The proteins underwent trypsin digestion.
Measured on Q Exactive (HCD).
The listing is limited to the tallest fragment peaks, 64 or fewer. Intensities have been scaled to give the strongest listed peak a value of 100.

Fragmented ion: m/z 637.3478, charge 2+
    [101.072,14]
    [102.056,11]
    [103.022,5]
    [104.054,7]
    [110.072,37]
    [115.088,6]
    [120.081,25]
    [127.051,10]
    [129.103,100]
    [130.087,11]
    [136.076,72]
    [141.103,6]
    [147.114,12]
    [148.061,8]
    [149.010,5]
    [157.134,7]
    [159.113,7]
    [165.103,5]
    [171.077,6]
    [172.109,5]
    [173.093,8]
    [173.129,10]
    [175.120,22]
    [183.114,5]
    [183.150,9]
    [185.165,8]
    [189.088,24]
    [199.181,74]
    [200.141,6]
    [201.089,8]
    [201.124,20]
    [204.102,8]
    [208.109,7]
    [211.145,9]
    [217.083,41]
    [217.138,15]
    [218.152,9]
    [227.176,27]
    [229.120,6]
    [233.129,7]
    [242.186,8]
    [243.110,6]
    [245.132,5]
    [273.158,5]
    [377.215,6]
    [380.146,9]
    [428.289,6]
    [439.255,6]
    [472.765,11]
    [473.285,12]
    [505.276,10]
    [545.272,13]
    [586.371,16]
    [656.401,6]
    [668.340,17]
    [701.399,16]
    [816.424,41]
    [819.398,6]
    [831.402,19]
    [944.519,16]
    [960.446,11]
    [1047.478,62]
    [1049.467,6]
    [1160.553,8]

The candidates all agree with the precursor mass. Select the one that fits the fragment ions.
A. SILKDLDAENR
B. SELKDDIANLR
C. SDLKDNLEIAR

Best fit: B
Matched b and y ion counts: 2 for A, 8 for B and 1 for C.

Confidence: probable
Identified fragments: 816.424 = y7, 217.083 = b2, 189.088 = a2, 175.120 = y1, 944.519 = y8, 586.371 = y5, 701.399 = y6, 473.285 = y4, 102.056 = immonium E, 472.765 = y8(2+)